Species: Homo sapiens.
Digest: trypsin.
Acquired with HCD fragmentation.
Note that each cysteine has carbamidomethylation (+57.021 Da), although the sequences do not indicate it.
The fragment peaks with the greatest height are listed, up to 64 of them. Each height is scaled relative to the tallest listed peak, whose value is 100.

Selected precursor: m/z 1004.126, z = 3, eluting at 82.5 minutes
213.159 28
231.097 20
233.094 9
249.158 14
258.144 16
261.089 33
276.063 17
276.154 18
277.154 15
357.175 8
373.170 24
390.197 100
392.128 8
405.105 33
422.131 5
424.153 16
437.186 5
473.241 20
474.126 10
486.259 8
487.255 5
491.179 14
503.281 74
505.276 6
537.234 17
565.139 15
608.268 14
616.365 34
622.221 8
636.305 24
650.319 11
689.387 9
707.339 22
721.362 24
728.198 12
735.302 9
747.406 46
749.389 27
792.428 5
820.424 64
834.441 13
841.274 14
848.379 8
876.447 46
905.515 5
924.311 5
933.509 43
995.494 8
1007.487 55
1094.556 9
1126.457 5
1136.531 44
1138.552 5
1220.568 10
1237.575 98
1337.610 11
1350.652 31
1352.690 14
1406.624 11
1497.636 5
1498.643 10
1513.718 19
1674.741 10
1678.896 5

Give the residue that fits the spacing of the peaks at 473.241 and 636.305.
Taking the difference yields 163.064, in agreement with tyrosine (Y), residue mass 163.063.

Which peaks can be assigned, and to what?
[(276.154, "y2 +EK"), (390.197, "y3 +N"), (503.281, "y4 +L"), (616.365, "y5 +L"), (747.406, "y6 +M"), (876.447, "y7 +E"), (1007.487, "y8 +M"), (1136.531, "y9 +E"), (1237.575, "y10 +T"), (1350.652, "y11 +I"), (1513.718, "y12 +Y"), (213.159, "b2 +LV"), (473.241, "b4 +ME"), (636.305, "b5 +Y"), (749.389, "b6 +L"), (820.424, "b7 +A"), (933.509, "b8 +I"), (1337.610, "b11 +CDE"), (1497.636, "b12 +C"), (258.144, "y2-H2O"), (373.170, "y3-NH3"), (486.259, "y4-NH3"), (792.428, "a7"), (905.515, "a8"), (231.097, "int. TE"), (233.094, "int. ME-CO"), (249.158, "int. YL-CO"), (261.089, "int. ME"), (276.063, "int. CD"), (277.154, "int. YL"), (357.175, "int. LNE"), (392.128, "int. MEM"), (405.105, "int. CDE"), (424.153, "int. MEY"), (437.186, "int. CYI"), (487.255, "int. EMLL"), (491.179, "int. TEME"), (537.234, "int. MEYL"), (565.139, "int. CDEC")]

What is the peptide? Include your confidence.
LVMEYLAICDECYITEMEMLLNEK (confident, 99%)

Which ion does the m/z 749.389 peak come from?
At m/z 749.389 the ion is b6, which denotes the first 6 residues (LVMEYL), charge 1+.

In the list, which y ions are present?
y2, y3, y4, y5, y6, y7, y8, y9, y10, y11 and y12.

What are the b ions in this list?
b2, b4, b5, b6, b7, b8, b11 and b12.